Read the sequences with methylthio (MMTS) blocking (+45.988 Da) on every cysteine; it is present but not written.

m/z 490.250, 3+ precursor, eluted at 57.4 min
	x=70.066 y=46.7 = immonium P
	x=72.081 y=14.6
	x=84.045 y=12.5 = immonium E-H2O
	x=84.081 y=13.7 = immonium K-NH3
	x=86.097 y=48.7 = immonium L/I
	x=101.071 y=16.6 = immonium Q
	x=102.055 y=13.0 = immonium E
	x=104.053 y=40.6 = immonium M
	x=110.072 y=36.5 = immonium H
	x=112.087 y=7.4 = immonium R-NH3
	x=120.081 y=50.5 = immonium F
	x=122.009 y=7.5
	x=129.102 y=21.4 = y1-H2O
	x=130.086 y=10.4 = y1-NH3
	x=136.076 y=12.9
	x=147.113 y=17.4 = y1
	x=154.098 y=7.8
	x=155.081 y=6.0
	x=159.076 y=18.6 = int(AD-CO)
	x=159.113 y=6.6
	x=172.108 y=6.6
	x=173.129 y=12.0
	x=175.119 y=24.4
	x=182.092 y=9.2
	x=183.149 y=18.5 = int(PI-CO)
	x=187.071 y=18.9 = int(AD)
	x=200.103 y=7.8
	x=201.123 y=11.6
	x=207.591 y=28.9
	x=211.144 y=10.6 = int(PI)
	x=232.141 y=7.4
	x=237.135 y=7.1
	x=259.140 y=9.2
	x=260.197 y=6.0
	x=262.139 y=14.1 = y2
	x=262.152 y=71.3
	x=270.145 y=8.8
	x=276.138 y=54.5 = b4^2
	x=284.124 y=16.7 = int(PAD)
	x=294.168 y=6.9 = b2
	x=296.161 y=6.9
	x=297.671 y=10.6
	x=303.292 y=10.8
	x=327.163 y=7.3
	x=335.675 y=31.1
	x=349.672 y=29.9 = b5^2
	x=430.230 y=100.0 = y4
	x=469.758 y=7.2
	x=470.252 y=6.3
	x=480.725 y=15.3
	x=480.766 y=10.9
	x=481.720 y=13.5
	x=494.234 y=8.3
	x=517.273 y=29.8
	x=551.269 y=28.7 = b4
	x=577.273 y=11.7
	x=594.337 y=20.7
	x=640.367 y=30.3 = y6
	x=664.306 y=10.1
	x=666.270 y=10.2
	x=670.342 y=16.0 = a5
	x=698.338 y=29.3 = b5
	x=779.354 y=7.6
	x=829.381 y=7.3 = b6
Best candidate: RHEQFMPIPADK
Assignment confidence: 99%
Molecular formula: C65H101N19O18S | Monoisotopic mass: 1467.7293 Da | Explained intensity: 60% | Protein's organism: Mus musculus

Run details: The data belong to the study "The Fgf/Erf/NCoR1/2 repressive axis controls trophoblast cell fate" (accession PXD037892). The material is from Mus musculus. Sample details: strain: TSGFP trophoblast stem cell line; material: trophoblast stem cells; genotype: Tbl1x-3xFlag overexpression; treatment: PD0325901; dose: 3 µM; extract: anti-FLAG co-immunoprecipitation of nuclear extract, on-bead digest; method: Q Exactive HF. Digestion enzyme: trypsin. Fragmentation was carried out by HCD.